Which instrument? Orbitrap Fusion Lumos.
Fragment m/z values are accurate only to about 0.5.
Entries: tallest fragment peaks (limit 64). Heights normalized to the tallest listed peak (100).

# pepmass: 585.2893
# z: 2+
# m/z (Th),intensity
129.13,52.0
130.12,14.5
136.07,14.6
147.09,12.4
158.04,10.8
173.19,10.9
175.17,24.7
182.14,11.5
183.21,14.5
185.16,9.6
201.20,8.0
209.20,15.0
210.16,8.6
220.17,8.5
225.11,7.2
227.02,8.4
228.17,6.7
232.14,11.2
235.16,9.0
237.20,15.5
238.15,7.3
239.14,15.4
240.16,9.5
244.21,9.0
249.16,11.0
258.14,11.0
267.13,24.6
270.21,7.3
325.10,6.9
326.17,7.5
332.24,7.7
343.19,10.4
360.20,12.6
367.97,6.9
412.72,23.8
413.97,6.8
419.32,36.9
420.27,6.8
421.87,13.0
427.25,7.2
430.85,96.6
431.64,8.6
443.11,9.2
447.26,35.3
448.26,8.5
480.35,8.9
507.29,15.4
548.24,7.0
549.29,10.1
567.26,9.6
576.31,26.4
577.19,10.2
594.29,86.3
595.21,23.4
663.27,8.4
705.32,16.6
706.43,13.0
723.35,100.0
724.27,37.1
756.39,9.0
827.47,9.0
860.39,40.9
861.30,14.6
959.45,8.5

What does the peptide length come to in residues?
A total of 10 residues.

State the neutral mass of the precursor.
1168.564 Da; that is (m/z − 1.00728) times 2.

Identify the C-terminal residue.
Arginine, i.e. R.

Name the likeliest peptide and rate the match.
[Ammonia-loss]-QVVHESFQGR (0.99)

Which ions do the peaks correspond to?
175.17  y1
183.21  a2
232.14  y2
332.24  b6++
343.19  y3-NH3
360.20  y3
419.32  a4
430.85  y7++
447.26  b4
448.26  b4 13C
480.35  y8++
507.29  y4
548.24  a5
594.29  y5
595.21  y5 13C
663.27  b6
705.32  y6-H2O
723.35  y6
724.27  y6 13C
860.39  y7
861.30  y7 13C
959.45  y8

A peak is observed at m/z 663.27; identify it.
Identity of m/z 663.27: b6 - the first 6 residues (QVVHES), charge 1+.

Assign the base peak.
Peak at m/z 723.35, assigned y6: the last 6 residues (ESFQGR), charge 1+.